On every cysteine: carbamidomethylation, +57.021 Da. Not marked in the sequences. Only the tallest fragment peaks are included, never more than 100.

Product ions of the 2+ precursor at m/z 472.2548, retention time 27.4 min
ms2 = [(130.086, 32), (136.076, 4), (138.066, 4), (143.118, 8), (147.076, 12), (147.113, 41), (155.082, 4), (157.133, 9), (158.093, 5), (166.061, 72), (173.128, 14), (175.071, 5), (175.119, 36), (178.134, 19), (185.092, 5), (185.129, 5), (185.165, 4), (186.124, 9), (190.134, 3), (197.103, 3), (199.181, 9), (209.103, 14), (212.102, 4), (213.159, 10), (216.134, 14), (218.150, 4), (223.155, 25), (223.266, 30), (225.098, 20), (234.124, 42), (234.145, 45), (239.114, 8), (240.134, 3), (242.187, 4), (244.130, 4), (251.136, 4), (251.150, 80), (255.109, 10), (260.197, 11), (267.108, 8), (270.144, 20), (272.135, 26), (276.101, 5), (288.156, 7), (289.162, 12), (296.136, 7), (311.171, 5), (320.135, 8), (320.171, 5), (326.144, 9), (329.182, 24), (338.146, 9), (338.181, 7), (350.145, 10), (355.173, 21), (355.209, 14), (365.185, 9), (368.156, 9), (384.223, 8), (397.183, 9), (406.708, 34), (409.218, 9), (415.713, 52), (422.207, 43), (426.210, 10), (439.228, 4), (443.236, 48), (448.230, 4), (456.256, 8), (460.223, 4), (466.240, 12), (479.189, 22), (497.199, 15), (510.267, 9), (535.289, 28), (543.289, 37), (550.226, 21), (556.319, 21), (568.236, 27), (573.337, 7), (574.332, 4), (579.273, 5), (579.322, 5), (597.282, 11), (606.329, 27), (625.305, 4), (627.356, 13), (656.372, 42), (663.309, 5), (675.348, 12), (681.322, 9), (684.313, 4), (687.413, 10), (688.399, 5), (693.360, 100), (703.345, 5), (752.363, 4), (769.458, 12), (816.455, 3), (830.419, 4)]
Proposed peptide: IHSAIGMSK (confident, 99%)
Modified residues: none
Chemical formula: C40H70N12O12S
Theoretical neutral mass: 942.4957 Da
Error: -0.7 ppm
Bond coverage: 8 of 8
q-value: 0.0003
From protein: Long-chain-fatty-acid--CoA ligase 1 (KK1_003253, A0A151SQI3)
Location: 291-299
Organism: Cajanus cajan
Measured neutral mass: 942.495 Da
Order taken from the database: none
Fragment annotation: 130.086 [y1-NH3], 147.113 [y1], 216.134 [y2-H2O], 223.155 [a2], 234.145 [y2], 251.150 [b2], 276.101 [internal-GMS], 296.136 [internal-HSA], 320.171 [b3-H2O], 329.182 [internal-SAIG], 338.181 [b3], 365.185 [y3], 406.708 [y8-H2O²⁺], 409.218 [b4], 415.713 [y8²⁺], 422.207 [y4], 535.289 [y5], 579.322 [b6], 606.329 [y6], 675.348 [y7-H2O], 693.360 [y7], 830.419 [y8]

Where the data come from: The material is from Cajanus cajan. Sample details: material: leaf. Proteolytic enzyme: trypsin. Data were collected on Q Exactive HF.